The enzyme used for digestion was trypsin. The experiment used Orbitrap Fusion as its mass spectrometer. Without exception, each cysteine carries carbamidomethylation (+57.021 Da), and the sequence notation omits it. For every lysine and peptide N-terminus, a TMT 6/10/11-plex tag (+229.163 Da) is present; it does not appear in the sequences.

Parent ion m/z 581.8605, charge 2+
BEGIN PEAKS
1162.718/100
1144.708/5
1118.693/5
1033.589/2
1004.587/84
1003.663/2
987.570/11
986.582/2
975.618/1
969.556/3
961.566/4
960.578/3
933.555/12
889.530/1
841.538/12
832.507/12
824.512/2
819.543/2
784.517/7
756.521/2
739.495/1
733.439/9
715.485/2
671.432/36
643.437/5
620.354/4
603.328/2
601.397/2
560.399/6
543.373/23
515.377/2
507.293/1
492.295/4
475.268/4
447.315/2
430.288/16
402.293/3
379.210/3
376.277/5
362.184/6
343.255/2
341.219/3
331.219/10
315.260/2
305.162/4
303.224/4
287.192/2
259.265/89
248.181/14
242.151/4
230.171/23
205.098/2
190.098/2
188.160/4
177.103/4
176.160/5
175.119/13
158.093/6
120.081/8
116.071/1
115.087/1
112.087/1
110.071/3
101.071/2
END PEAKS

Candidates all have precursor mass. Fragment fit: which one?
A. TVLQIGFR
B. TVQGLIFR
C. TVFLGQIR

(A)
Matched b and y ions per candidate: 12 for A, 6 for B and 5 for C.

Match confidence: 99%
Peaks accounted for:
y1: 175.119
y3: 379.210
y4: 492.295
y5: 620.354
y6: 733.439
y7: 832.507
b1: 331.219
b2: 430.288
b3: 543.373
b4: 671.432
b5: 784.517
b6: 841.538
y1-NH3: 158.093
y2-NH3: 305.162
y3-NH3: 362.184
y4-NH3: 475.268
y5-NH3: 603.328
b6-NH3: 824.512
a1: 303.224
a2: 402.293
a3: 515.377
a4: 643.437
a5: 756.521
precursor: 1162.718
internal VLQ: 341.219
imm(Q): 101.071
imm(R-NH3): 112.087
imm(F): 120.081
cleaved tag: 230.171